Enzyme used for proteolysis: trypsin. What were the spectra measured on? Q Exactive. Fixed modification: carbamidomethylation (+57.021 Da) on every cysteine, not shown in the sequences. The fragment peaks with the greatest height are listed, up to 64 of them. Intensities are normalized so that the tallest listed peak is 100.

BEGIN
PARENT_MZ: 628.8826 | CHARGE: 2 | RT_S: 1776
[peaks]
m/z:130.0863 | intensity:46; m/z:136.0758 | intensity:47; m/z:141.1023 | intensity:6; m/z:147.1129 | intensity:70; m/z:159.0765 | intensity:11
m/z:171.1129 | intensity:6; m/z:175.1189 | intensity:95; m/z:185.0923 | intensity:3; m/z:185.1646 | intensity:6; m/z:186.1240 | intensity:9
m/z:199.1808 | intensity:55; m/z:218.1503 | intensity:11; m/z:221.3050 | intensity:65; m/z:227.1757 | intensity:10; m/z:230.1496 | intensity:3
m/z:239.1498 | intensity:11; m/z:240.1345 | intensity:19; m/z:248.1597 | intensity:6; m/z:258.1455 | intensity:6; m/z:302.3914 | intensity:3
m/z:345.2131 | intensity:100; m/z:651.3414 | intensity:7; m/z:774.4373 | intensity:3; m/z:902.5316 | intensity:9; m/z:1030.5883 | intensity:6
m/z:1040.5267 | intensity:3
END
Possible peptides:
1) LIQKNTTIPTK, probability 99%
Precursor error: +0.5 ppm
Share of listed intensity explained: 50%
Backbone bonds with an ion: 6 of 10
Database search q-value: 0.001
Precursor neutral mass: 1255.751 Da
Annotated peaks: y1-NH3 130.0863; y1 147.1129; a2 199.1808; b2 227.1757; y2-H2O 230.1496; y2 248.1597; y3 345.2131; y7 774.4373; y8 902.5316; y9 1030.5883